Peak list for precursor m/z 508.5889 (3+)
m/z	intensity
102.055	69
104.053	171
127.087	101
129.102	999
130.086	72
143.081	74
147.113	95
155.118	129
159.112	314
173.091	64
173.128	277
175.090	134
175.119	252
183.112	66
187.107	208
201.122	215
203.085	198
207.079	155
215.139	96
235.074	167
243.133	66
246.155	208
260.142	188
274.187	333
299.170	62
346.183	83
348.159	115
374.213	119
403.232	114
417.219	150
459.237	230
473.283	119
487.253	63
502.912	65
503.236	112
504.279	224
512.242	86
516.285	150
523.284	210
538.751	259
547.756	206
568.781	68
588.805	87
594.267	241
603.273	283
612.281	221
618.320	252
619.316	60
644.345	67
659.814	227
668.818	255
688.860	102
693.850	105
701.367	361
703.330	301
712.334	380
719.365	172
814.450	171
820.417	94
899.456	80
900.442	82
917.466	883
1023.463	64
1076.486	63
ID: M[Oxidation]SLMKPTTNTEVR [99%]
Monoisotopic mass: 1522.7483 Da
Bond coverage: 12 of 12
Protein match: Peroxidase (AXG93_2956s1350, A0A176WD29)
Residues: 312-324
Neutral mass: 1522.745 Da
Residues the ladder does not order: none
Annotated peaks: 175.12 -> y1, 274.19 -> y2, 403.23 -> y3, 504.28 -> y4, 618.32 -> y5, 719.37 -> y6, 820.42 -> y7, 917.47 -> y8, 459.24 -> y8++, 523.28 -> y9++, 588.81 -> y10++, 688.86 -> y12++, 235.07 -> b2, 348.16 -> b3, 487.25 -> y4-NH3, 899.46 -> y8-H2O, 900.44 -> y8-NH3, 207.08 -> a2, 502.91 -> prec-NH3+++, 102.06 -> immonium E, 104.05 -> immonium M
Looks chimeric with: AMIGQVAGGGR, charge 2, m/z 508.77; its peaks: 203.09 -> b2, 346.18 -> y4, 417.22 -> y5, 516.29 -> y6, 644.35 -> y7, 701.37 -> y8, 814.45 -> y9

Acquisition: Sample organism: Marchantia polymorpha. The sample: run type: fraction series; material: thallus with rhizoids; pooled conditions: Tak-1, Tak-2, Mpfer-1, Mpmri-1; extract: strong cation exchange fractionation; fraction: SCX fraction 8. Digestion was done with trypsin. Acquisition: HCD on Q Exactive Plus.